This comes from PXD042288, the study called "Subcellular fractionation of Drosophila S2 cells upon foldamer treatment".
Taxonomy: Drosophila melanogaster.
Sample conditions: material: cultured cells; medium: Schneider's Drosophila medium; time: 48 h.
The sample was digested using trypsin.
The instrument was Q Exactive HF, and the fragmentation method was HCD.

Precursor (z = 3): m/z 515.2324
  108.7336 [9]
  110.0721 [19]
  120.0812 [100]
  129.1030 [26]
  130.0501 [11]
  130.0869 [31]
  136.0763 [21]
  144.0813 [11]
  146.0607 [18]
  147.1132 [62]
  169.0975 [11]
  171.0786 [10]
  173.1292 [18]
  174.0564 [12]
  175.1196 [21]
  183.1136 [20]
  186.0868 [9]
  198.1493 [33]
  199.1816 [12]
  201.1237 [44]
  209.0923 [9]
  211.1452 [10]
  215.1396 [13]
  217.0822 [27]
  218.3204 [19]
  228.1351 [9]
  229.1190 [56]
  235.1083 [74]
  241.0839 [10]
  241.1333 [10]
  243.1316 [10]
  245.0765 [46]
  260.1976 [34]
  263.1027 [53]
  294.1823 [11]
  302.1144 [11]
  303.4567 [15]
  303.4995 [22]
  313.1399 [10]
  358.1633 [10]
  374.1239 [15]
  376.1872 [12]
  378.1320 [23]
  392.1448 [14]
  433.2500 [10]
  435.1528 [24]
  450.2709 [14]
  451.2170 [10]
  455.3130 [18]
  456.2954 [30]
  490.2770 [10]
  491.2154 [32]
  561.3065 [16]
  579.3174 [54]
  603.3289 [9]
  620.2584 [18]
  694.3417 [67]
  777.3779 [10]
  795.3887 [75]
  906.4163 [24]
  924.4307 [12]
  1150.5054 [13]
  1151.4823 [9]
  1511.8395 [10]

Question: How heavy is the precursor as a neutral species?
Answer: 1542.675 Da. Working: subtract the proton mass 1.00728 from the m/z, then multiply by 3.

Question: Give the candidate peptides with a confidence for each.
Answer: LDFDEETDEW[+3.9949]LK
Match confidence: probable, 90%

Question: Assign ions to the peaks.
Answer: 120.0812 -> immonium F, 129.1030 -> y1-H2O, 130.0869 -> y1-NH3, 147.1132 -> y1, 201.1237 -> a2, 217.0822 -> int. TD, 229.1190 -> b2, 235.1083 -> int. DF-CO, 245.0765 -> int. DE, 260.1976 -> y2, 263.1027 -> int. DF, 376.1872 -> b3, 378.1320 -> int. DFD, 392.1448 -> int. FDE, 433.2500 -> y3-NH3, 435.1528 -> int. DEW[+3.9949], 450.2709 -> y3, 491.2154 -> b4, 561.3065 -> y4-H2O, 579.3174 -> y4, 620.2584 -> b5, 694.3417 -> y5, 777.3779 -> y6-H2O, 795.3887 -> y6, 906.4163 -> y7-H2O, 924.4307 -> y7, 1151.4823 -> y9-NH3

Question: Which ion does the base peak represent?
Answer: m/z 120.0812 is due to immonium F, that is, the immonium ion of phenylalanine.

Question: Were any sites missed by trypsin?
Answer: There are none.